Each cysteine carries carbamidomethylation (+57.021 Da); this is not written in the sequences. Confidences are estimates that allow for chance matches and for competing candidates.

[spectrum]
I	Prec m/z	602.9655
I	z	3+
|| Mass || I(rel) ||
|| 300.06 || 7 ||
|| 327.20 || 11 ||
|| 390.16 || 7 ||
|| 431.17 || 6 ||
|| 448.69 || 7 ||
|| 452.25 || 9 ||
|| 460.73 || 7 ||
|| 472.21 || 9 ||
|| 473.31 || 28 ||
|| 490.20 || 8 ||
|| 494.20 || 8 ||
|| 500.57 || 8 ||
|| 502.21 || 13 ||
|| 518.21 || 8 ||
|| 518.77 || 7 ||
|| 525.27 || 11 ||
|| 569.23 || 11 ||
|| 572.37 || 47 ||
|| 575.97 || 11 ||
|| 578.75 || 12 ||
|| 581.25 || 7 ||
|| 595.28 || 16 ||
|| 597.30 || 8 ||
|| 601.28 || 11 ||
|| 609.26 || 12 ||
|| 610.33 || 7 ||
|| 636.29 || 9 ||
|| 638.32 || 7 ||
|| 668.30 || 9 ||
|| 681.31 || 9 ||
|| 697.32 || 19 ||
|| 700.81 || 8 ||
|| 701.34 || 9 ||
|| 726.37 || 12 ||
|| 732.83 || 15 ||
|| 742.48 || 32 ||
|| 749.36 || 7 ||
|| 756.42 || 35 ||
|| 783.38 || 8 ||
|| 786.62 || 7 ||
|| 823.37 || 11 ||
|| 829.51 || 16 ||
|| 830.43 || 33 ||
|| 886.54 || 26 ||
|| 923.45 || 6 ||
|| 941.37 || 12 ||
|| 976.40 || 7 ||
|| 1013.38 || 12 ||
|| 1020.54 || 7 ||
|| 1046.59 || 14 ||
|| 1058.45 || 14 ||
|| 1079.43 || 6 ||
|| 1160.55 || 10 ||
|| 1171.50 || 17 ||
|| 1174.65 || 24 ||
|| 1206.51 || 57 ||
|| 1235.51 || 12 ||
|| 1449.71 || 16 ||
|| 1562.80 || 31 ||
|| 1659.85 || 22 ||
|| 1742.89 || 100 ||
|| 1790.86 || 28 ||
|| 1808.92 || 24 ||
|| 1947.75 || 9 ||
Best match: M[Oxidation]PLCDKCGSGIVGAVVK
Confidence in the match: 0.99
Close rivals: none close
Modifications: oxidation on M1 | Calculated monoisotopic mass: 1805.8838 Da | Precursor mass error: -5.0 ppm | Bond coverage: 10 of 16 | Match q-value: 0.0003 | Protein: PDZ and LIM domain protein 3 (Pdlim3, O70209) | Location: 243-259 | Protein's organism: Mus musculus | Observed mass: 1805.875 Da | Residues whose order the peaks leave open: K6-C7, G10-I11, G13-K17
Fragment annotation: y6 at 572.37, y16^2+ at 830.43, y8 at 742.48, y15 at 1562.80, y5 at 473.31, y10 at 886.54, y12 at 1174.65, y16 at 1659.85, b6-CH4SO at 697.32, y9 at 829.51, y14 at 1449.71, b11 at 1235.51, b11-H2O^2+ at 609.26, b5-CH4SO at 569.23, b4 at 518.21

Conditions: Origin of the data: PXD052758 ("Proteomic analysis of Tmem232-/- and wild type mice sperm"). Organism of origin: Mus musculus. The sample: material: sperm from caudal epididymis; time: 8 weeks old; multiplexed genotypes: Tmem232 knockout and wild type. enzyme=trypsin. The mass spectrometer was timsTOF Pro. Peaks come from MaxQuant's processed lists, in which most multiply charged fragments are given as 1+.